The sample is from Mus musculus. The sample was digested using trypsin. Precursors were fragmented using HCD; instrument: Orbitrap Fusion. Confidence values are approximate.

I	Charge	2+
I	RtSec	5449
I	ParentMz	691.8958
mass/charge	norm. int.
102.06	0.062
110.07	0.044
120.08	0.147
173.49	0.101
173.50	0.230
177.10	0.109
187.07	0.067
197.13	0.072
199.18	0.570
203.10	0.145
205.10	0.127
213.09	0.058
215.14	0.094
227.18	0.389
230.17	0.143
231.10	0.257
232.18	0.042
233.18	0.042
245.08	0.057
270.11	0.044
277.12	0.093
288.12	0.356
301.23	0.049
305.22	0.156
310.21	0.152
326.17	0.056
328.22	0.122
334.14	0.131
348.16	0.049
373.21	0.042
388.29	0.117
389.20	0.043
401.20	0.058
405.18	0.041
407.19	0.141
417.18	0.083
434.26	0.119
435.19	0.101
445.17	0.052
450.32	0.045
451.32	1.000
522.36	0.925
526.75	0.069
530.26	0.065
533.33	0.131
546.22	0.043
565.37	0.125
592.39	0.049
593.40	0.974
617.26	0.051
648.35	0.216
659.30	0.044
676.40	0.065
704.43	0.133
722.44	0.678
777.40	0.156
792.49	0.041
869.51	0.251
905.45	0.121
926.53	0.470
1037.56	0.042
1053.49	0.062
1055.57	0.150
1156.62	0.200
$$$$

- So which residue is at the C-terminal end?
  K (lysine).

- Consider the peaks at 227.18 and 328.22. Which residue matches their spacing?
  The observed gap, 101.04, agrees with the residue mass of threonine (T), 101.05.

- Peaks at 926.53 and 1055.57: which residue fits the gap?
  That is a gap of 129.04, so it matches glutamate (E) (residue mass 129.04).

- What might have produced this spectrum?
  IITEGFEAAK[TMTpro] [very strong, 99%]

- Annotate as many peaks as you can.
  102.06 imm(E); 120.08 imm(F); 177.10 int GF-CO; 187.07 int EG; 197.13 int IT-H2O; 199.18 a2; 203.10 int TE-CO; 205.10 int GF; 213.09 int TE-H2O; 215.14 int IT; 227.18 b2; 231.10 int TE; 270.11 int TEG-H2O; 277.12 int FE; 288.12 int TEG; 305.22 intact tag; 310.21 b3-H2O; 328.22 b3; 334.14 int EGF; 348.16 int FEA; 401.20 int ITEG; 405.18 int GFEA; 435.19 int TEGF; 451.32 y1; 522.36 y2; 593.40 y3; 704.43 y4-H2O; 722.44 y4; 869.51 y5; 926.53 y6; 1037.56 y7-H2O; 1055.57 y7; 1156.62 y8

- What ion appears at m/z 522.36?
  m/z 522.36 is due to y2, that is, the last 2 residues (AK), charge 1+.

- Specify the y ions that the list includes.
  y1, y2, y3, y4, y5, y6, y7 and y8.

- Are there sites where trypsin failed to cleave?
  No site was missed.